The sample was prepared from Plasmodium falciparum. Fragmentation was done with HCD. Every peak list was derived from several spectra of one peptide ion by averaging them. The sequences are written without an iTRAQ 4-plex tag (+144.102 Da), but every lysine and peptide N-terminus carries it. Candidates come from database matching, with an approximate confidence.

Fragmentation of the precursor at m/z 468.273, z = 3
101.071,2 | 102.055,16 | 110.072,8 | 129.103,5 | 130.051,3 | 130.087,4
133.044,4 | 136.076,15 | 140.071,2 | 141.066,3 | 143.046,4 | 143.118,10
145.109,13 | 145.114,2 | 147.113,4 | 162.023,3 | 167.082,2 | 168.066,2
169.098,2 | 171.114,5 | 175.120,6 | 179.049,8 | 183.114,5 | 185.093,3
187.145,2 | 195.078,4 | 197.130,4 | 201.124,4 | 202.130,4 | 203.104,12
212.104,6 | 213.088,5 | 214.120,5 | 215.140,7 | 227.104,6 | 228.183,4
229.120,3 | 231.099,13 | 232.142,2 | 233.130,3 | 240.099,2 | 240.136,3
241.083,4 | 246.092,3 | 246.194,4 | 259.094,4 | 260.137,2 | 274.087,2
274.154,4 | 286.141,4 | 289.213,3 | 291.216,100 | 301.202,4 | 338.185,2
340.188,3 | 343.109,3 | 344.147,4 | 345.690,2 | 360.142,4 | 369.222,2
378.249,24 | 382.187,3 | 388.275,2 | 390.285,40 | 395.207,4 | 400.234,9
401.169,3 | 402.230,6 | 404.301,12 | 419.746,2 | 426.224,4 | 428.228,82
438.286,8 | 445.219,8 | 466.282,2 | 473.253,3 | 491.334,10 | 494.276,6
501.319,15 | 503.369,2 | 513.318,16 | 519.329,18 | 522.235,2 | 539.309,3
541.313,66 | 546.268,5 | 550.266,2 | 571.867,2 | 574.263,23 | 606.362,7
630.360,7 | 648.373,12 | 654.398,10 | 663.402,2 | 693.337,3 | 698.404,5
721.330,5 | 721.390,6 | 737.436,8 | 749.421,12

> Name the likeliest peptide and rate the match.
1. GPEIITEEVK	very high

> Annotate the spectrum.
291.216	y1
390.285	y2
519.329	y3
648.373	y4
749.421	y5
202.130	b1
428.228	b3
541.313	b4
654.398	b5
501.319	y3-H2O
630.360	y4-H2O
737.436	b6-H2O
400.234	a3
513.318	a4
187.145	int. IT-CO
197.130	int. IT-H2O
201.124	int. EV-CO
203.104	int. TE-CO
213.088	int. TE-H2O
215.140	int. IT
227.104	int. PE
229.120	int. EV
231.099	int. TE
241.083	int. EE-H2O
259.094	int. EE
340.188	int. PEI
360.142	int. TEE
102.055	E immonium
145.109	tag ion

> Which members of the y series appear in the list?
y1, y2, y3, y4 and y5.

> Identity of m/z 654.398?
m/z 654.398: b5, the first 5 residues (GPEII), charge 1+.

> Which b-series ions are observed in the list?
b1, b3, b4 and b5.